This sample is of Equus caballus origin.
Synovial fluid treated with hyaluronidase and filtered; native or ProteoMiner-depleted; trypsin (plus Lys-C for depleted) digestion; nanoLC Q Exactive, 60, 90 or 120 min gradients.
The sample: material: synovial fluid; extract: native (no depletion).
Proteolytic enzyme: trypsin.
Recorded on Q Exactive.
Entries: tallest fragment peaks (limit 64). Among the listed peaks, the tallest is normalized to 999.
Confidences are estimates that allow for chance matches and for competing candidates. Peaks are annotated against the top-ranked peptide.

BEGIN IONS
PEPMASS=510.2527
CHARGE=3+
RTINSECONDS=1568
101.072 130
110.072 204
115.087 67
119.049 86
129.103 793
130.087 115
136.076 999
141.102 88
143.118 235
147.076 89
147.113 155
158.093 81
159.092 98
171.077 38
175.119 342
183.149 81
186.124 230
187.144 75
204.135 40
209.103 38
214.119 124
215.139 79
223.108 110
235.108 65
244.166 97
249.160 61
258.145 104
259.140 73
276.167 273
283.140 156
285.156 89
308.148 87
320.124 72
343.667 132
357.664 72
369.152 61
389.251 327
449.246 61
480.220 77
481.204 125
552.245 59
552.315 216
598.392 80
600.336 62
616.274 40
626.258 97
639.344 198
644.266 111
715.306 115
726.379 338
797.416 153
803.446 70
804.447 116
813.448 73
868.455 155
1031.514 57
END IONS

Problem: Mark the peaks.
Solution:
immonium Q	101.07
immonium Y	136.08
y1-NH3+	158.09
a2+	171.08
y1+	175.12
y3-H2O++	186.12
LT-CO internal	187.14
LT internal	215.14
YA internal	235.11
y2-NH3+	259.14
y2+	276.17
b7-H2O++	357.66
y3+	389.25
b5-H2O+	480.22
b5-NH3+	481.20
y4+	552.32
y5+	639.34
b6-NH3+	644.27
b7-NH3+	715.31
y6+	726.38
y7+	797.42
y8+	868.46
y9+	1031.51

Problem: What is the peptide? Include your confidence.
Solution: [Gln->pyro-Glu]-QSNGKYAASSYLTR
ID confidence: 0.99
Other candidates: none close

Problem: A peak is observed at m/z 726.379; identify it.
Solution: At m/z 726.379 the ion is y6+, which denotes the last 6 residues (SSYLTR), charge 1+.

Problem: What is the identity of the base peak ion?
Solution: m/z 136.076, ion immonium Y, the immonium ion of tyrosine.